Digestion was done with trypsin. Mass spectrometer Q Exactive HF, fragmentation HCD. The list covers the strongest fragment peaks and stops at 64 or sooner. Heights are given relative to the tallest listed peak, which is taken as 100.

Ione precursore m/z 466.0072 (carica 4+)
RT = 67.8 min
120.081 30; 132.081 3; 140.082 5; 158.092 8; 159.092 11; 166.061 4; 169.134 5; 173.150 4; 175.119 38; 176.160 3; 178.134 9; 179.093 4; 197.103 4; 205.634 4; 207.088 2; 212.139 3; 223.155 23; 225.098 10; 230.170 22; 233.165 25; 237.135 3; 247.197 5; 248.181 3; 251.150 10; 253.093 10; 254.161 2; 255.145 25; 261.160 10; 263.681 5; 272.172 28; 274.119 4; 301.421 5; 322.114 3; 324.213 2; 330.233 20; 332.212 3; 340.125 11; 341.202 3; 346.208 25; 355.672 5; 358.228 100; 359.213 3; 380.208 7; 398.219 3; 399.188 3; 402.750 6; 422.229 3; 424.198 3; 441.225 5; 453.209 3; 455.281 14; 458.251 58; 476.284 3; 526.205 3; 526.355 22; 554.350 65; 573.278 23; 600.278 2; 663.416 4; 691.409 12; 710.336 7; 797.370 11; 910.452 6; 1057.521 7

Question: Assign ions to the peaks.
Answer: 175.119 (y1+ +R), 272.172 (y2+ +P), 458.251 (y3+ +W), 573.278 (y4+ +D), 710.336 (y5+ +H), 355.672 (y5++), 797.370 (y6+ +S), 399.188 (y6++), 910.452 (y7+ +L), 1057.521 (y8+ +F), 358.228 (b1+ +[TMT6plex]-Q), 455.281 (b2+ +P), 554.350 (b3+ +V), 691.409 (b4+ +H), 346.208 (b4++), 402.750 (b5++ +I), 476.284 (b6++ +F), 158.092 (y1-NH3+), 254.161 (y2-H2O+), 255.145 (y2-NH3+), 441.225 (y3-NH3+), 330.233 (a1+), 526.355 (a3+), 663.416 (a4+), 197.103 (internal SH-CO), 207.088 (internal SH-H2O), 223.155 (internal HI-CO), 225.098 (internal SH), 233.165 (internal IF-CO), 237.135 (internal VH), 251.150 (internal HI), 253.093 (internal HD), 261.160 (internal IF), 322.114 (internal SHD-H2O), 340.125 (internal SHD), 398.219 (internal HIF), 453.209 (internal LSHD), 526.205 (internal SHDW), 120.081 (Imm-F), 159.092 (Imm-W), 230.170 (whole tag)

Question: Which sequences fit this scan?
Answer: [TMT6plex]-QPVHIFLSHDWPR
Match probability: 0.99

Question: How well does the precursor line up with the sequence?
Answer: The calculated m/z is 466.0072, so the error is 0.0 ppm.